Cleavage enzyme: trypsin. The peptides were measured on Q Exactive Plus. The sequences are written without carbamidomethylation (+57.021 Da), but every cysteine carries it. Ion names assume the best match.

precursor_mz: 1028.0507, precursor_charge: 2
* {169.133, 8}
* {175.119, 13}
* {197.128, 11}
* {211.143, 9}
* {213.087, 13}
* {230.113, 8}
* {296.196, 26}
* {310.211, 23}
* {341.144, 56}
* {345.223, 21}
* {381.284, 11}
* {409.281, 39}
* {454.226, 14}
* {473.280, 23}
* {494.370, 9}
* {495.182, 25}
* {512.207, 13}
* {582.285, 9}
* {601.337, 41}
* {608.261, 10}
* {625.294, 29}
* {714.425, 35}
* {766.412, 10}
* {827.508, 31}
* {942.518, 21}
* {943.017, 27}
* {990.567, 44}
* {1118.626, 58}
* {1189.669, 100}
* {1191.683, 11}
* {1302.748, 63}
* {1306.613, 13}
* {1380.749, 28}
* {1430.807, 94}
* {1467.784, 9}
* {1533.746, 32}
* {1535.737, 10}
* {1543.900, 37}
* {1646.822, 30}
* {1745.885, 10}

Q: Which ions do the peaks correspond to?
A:
* 175.12 = y1 +R
* 345.22 = y3 +AV
* 473.28 = y4 +Q
* 601.34 = y5 +Q
* 714.43 = y6 +L
* 827.51 = y7 +L
* 990.57 = y8 +Y
* 1118.63 = y9 +Q
* 1189.67 = y10 +A
* 1302.75 = y11 +L
* 1430.81 = y12 +Q
* 1543.90 = y13 +I
* 942.52 = y16(2+) +PDQ
* 512.21 = b5
* 625.29 = b6 +I
* 495.18 = b5-NH3
* 608.26 = b6-NH3
* 213.09 = internal PD
* 341.14 = internal PDQ
* 454.23 = internal PDQI
* 582.29 = internal PDQIQ
* 943.02 = y16(2+) isotope

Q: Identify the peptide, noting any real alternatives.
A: GNPDQIQLAQYLLQQAVR
Certainty: 99%

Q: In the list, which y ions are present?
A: y1, y3, y4, y5, y6, y7, y8, y9, y10, y11, y12, y13 and y16.

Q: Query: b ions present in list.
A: b5 and b6.

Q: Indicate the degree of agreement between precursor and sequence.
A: The computed m/z is 1028.0527; the error is therefore -2.0 ppm.

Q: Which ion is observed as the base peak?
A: You are looking at y10 at m/z 1189.669, which corresponds to the last 10 residues (AQYLLQQAVR), charge 1+.